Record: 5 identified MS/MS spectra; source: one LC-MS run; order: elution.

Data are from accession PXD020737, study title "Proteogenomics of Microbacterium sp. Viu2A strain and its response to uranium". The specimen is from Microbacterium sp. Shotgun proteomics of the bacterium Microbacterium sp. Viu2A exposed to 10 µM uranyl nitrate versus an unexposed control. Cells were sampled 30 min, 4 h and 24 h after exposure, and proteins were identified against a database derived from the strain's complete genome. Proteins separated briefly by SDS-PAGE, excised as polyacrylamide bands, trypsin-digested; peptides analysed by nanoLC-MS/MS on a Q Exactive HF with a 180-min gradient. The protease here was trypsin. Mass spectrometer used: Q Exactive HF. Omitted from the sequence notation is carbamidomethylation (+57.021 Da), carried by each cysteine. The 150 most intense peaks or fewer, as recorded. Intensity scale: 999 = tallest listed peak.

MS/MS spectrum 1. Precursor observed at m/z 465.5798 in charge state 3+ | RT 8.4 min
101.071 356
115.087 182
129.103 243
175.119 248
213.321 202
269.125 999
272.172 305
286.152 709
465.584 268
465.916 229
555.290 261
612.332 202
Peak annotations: 175.119 y1, 272.172 y2, 555.290 y10^2, 286.152 b2, 269.125 b2-NH3, 101.071 imm(Q)
Proposed sequence: ERPAQAANERPR 90%
Matched intensity: 68% | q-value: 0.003 | Precursor neutral mass: 1393.718 Da | Order taken from the database: E1-R2, P3-R10

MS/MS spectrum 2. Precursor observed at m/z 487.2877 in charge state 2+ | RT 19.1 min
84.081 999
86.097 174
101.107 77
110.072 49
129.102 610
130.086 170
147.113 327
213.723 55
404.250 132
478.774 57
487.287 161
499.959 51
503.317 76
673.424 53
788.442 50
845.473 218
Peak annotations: 147.113 y1, 404.250 y4, 503.317 y5, 673.424 y7, 845.473 y9, 129.102 y1-H2O, 130.086 y1-NH3, 101.107 a1, 478.774 precursor-NH3^2, 487.287 precursor^2, 84.081 imm(K-NH3), 86.097 imm(L/I)
Proposed sequence: KGDAVVGSIK 99%
Matched intensity: 94% | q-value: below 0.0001 | Precursor neutral mass: 972.561 Da | Order taken from the database: G2-D3, A4-V5, G7-I9

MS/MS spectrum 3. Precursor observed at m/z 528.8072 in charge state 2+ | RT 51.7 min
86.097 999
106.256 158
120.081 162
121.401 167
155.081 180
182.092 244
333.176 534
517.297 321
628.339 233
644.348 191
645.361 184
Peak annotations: 333.176 y3, 517.297 y5, 645.361 y6, 628.339 y6-NH3, 182.092 b2-H2O, 86.097 imm(L/I)
Proposed sequence: QAVIQALADK 90%
Matched intensity: 75% | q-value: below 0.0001 | Precursor neutral mass: 1055.600 Da | Order taken from the database: Q1-I4, A6-L7, A8-K10

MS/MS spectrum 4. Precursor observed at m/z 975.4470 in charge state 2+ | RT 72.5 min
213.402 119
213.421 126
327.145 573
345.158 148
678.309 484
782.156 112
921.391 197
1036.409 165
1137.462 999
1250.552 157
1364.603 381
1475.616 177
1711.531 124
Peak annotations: 678.309 y6, 921.391 y8, 1036.409 y9, 1137.462 y10, 1250.552 y11, 1364.603 y12, 345.158 b3, 1475.616 y13-NH3, 327.145 b3-H2O
Proposed sequence: WSALQNITDQDGTEESR 90%
Matched intensity: 87% | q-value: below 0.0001 | Precursor neutral mass: 1948.879 Da | Order taken from the database: W1-A3, L4-Q5, Q10-D11, G12-R17

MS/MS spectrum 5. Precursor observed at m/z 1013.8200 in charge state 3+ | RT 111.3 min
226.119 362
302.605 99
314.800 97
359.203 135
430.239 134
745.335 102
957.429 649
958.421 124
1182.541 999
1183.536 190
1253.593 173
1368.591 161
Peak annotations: 359.203 y3, 430.239 y4, 745.335 y7, 957.429 y9, 1182.541 y11, 1253.593 y12, 1368.591 y13, 226.119 int(PQ), 1183.536 y11 isotope
Proposed sequence: VSDAEQQVATLTSELVDAPQPDGEEAPSR 90%
Matched intensity: 90% | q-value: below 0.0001 | Precursor neutral mass: 3038.438 Da | Order taken from the database: V1-V16, P19-Q20, P21-D22, G23-E25, P27-R29